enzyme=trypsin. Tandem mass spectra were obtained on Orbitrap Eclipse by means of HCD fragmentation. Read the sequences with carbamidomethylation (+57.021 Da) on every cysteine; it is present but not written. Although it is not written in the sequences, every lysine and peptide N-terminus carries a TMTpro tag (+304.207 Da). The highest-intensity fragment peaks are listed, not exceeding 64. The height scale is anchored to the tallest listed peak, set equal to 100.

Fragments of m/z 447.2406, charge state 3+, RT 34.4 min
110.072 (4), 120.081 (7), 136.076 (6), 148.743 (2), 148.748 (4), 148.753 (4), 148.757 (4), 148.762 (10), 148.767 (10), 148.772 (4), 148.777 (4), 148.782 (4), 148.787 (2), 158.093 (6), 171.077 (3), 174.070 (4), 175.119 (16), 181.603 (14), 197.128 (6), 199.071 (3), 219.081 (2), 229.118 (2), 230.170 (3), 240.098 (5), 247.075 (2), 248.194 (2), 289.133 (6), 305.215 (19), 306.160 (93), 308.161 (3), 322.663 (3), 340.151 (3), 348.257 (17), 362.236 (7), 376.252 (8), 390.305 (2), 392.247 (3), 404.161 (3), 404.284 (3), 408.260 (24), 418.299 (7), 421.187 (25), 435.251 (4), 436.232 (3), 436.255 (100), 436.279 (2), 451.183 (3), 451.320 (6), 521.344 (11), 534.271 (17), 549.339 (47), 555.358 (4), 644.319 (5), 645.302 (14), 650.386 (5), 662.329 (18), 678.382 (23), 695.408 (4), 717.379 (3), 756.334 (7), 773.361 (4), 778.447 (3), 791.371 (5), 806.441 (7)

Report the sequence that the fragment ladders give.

For the precursor at m/z 447.2406 in charge state 3+, the neutral mass is 1338.700 Da.

Starting from water plus a proton (19.018), the y series reads from the C-terminus:
y1 175.119: +156.101 = R
y2 306.160: +131.041 = M
y3 421.187: +115.027 = D
y4 534.271: +113.084 = L/I
y5 662.329: +128.058 = Q
y6 791.371: +129.042 = E
From the last y ion to the intact peptide (MH+): 548.34 = perhaps F + P, or L/I + M, after taking off the terminal +304.21 (order unknown)

Start at 1.007 (a proton) and follow the b series from the N-terminus:
b1 436.255: +435.248 = M with the terminal +304.21
b2 549.339: +113.084 = L/I
b3 678.382: +129.043 = E
b4 806.441: +128.059 = Q

The matched sequence, MLEQLDMR, has a theoretical mass of 1338.696 Da. The steps do not tell L from I, so the letters chosen there are not shown by the ladders.

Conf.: near certain
Ion assignments: y1-NH3 = 158.093; y1 = 175.119; internal DM-CO = 219.081; internal LD = 229.118; internal DM = 247.075; y2-NH3 = 289.133; whole tag = 305.215; y2 = 306.160; y5-H2O^2 = 322.663; y3-NH3 = 404.161; a1 = 408.260; y3 = 421.187; b1 = 436.255; a2 = 521.344; y4 = 534.271; b2 = 549.339; y5-H2O = 644.319; y5-NH3 = 645.302; a3 = 650.386; y5 = 662.329; b3 = 678.382; y6-H2O = 773.361; a4 = 778.447; y6 = 791.371; b4 = 806.441